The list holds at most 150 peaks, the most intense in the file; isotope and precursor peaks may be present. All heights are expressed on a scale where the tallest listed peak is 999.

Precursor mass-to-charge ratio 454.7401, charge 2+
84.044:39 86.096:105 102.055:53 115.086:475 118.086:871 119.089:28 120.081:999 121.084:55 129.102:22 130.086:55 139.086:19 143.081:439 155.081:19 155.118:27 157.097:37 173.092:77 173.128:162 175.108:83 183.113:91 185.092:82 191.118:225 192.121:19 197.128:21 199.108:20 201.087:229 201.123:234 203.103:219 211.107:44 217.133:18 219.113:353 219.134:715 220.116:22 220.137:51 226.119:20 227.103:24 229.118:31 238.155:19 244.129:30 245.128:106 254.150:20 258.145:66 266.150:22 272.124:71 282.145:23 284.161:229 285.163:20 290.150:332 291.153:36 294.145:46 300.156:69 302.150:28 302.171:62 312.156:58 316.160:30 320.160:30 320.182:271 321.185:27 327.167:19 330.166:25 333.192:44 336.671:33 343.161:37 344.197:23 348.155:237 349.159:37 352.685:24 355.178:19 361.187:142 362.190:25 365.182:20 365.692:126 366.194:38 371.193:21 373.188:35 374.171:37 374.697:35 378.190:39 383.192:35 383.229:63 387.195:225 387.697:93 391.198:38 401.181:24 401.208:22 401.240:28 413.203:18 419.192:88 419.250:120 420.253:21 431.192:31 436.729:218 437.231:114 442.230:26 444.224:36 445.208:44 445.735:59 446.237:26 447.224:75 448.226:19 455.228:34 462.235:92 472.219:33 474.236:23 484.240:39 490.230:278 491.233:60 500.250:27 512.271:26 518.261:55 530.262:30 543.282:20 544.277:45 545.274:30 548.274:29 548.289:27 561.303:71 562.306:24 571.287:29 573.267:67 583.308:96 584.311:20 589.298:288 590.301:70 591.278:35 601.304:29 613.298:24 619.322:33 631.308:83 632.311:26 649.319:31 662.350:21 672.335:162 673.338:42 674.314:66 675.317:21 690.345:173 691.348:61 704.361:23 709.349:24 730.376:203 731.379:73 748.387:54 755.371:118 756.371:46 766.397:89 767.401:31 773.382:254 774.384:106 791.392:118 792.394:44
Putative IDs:
1. AAFAEVTTV (confidence 99%)
PTMs: none; Mass error: +0.6 ppm; Share of listed intensity explained: 69%; Backbone bonds with an ion: 7 of 8; Order taken from the database: none
Interpreted peaks: 84.04 [E-H2O immonium]; 102.06 [E immonium]; 115.09 [a2+]; 118.09 [y1+]; 119.09 [y1+ M+1]; 120.08 [F immonium]; 121.08 [F immonium M+1]; 143.08 [b2+]; 173.09 [int. AE-CO]; 175.11 [int. TT-CO]; 185.09 [int. TT-H2O]; 191.12 [int. AF-CO]; 192.12 [int. AF-CO M+1]; 201.09 [int. AE]; 201.12 [y2-H2O+]; 203.10 [int. TT]; 211.11 [int. EV-H2O]; 219.11 [int. AF]; 219.13 [y2+]; 220.12 [int. AF M+1]; 220.14 [y2+ M+1]; 229.12 [int. EV]; 282.15 [int. AEV-H2O]; 290.15 [b3+]; 291.15 [b3+ M+1]; 300.16 [int. AEV]; 302.17 [y3-H2O+]; 312.16 [int. EVT-H2O]; 320.18 [y3+]; 321.19 [y3+ M+1]; 330.17 [int. EVT]; 333.19 [a4+]; 348.16 [int. FAE]; 349.16 [int. FAE M+1]; 361.19 [b4+]; 362.19 [b4+ M+1]; 401.24 [y4-H2O+]; 419.19 [int. AFAE]; 419.25 [y4+]; 420.25 [y4+ M+1]; 445.74 [prec-H2O++]; 446.24 [prec-H2O++ M+1]; 447.22 [int. FAEV]; 448.23 [int. FAEV M+1]; 462.24 [a5+]; 472.22 [b5-H2O+]; 490.23 [b5+]; 491.23 [b5+ M+1]; 548.29 [y5+]; 561.30 [a6+]; 562.31 [a6+ M+1]; 571.29 [b6-H2O+]; 589.30 [b6+]; 590.30 [b6+ M+1]; 662.35 [a7+]; 672.34 [b7-H2O+]; 673.34 [b7-H2O+ M+1]; 690.35 [b7+]; 691.35 [b7+ M+1]; 748.39 [y7-H2O+]; 766.40 [y7+]; 767.40 [y7+ M+1]; 773.38 [b8-H2O+]; 774.38 [b8-H2O+ M+1]; 791.39 [b8+]; 792.39 [b8+ M+1]

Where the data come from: Sample species: Homo sapiens. HLA-I complexes from SK-N-MC/HLA-A*02:01 cells were immunoprecipitated (bb7.2 then w6/32) and acid-eluted. Peptides were fractionated on monolithic C18 RP-HPLC into pools, then analysed label-free on an Orbitrap Fusion. The peptides were measured without protease digestion. The instrument in this experiment was Orbitrap Fusion; ions were fragmented by HCD.